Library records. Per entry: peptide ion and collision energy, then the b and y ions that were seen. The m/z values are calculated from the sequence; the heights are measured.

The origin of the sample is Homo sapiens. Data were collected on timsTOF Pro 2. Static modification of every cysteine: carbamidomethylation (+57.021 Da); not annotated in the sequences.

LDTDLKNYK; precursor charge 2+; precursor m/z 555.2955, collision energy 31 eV
229.118;49.6 [b(2)]
310.176;56.8 [y(2)]
424.219;67.2 [y(3)]
445.193;80.8 [b(4)]
552.314;89.6 [y(4)]
558.277;47.2 [b(5)]
665.398;100.0 [y(5)]
780.425;76.0 [y(6)]
800.415;42.4 [b(7)]
881.473;70.4 [y(7)]
963.478;38.4 [b(8)]
996.500;62.4 [y(8)]

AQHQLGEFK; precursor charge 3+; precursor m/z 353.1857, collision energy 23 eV
294.181;91.8 [y(2)]
337.162;32.1 [b(3)]
361.198;34.0 [y(6)^2]
423.224;53.5 [y(3)]
429.727;46.5 [y(7)^2]
465.220;100.0 [b(4)]
480.245;67.3 [y(4)]
493.756;44.7 [y(8)^2]
578.305;17.6 [b(5)]
593.329;95.6 [y(5)]
635.326;20.1 [b(6)]
721.388;86.2 [y(6)]
764.369;8.2 [b(7)]
858.447;14.5 [y(7)]

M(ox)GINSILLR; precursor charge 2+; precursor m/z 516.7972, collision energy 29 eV
288.203;25.3 [y(2)]
318.148;30.3 [b(3)]
401.287;23.0 [y(3)]
514.371;39.5 [y(4)]
519.223;16.1 [b(5)]
601.403;24.9 [y(5)]
632.307;16.1 [b(6)]
715.446;100.0 [y(6)]
745.391;21.1 [b(7)]
828.530;23.8 [y(7)]
885.552;36.0 [y(8)]

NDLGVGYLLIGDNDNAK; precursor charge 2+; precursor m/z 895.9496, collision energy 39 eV
230.077;20.2 [b(2)]
332.193;14.8 [y(3)]
343.161;46.2 [b(3)]
400.183;50.7 [b(4)]
447.220;37.2 [y(4)]
499.251;61.0 [b(5)]
556.273;44.4 [b(6)]
561.263;28.2 [y(5)]
676.290;11.2 [y(6)]
719.336;26.0 [b(7)]
733.311;100.0 [y(7)]
832.420;35.9 [b(8)]
846.395;59.2 [y(8)]
945.504;21.1 [b(9)]
959.479;44.4 [y(9)]
1058.588;45.3 [b(10)]
1072.563;24.2 [y(10)]
1115.609;38.6 [b(11)]
1235.627;26.9 [y(11)]
1292.648;30.5 [y(12)]
1391.717;9.0 [y(13)]
1448.738;14.8 [y(14)]